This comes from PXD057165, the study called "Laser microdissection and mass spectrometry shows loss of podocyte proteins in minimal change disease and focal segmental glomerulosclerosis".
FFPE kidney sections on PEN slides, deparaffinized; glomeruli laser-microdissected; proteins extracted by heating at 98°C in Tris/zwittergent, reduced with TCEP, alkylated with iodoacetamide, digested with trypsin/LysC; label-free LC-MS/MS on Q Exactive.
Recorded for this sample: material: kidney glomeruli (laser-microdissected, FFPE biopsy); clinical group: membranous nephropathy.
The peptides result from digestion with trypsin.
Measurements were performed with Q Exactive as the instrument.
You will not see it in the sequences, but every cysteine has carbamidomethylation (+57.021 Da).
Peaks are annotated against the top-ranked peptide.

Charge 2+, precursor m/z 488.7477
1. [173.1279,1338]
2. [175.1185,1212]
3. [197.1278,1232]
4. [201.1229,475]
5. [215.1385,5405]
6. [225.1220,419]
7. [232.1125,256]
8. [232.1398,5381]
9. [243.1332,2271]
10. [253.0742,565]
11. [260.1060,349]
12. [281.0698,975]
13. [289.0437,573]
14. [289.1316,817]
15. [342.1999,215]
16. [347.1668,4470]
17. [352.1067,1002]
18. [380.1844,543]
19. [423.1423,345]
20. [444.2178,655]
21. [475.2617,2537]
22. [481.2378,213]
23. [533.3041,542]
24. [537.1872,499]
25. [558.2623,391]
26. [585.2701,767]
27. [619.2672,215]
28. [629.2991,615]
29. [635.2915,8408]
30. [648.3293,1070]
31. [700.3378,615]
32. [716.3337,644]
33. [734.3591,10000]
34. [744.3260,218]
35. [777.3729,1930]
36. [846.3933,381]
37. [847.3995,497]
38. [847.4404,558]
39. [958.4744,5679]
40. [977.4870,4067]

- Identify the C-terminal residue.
  Arginine (R)

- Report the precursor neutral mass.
  975.481 Da; that is (m/z − 1.00728) times 2.

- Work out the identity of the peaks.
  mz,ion
175.12,y1
232.14,y2
347.17,y3
475.26,y4
635.29,y5
734.36,y6
847.44,y7
243.13,b2
342.20,b3
225.12,b2-H2O
215.14,a2
232.11,int VC-CO
260.11,int VC
289.13,int CK

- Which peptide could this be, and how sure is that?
  #1 EIVCKDGR (prob. 99%)

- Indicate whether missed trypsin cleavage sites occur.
  1; cleavage was missed after K5.

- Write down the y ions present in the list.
  y1, y2, y3, y4, y5, y6 and y7.

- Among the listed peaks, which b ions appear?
  b2 and b3.

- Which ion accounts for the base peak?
  At m/z 734.3591: y6, corresponding to the last 6 residues (VCKDGR), charge 1+.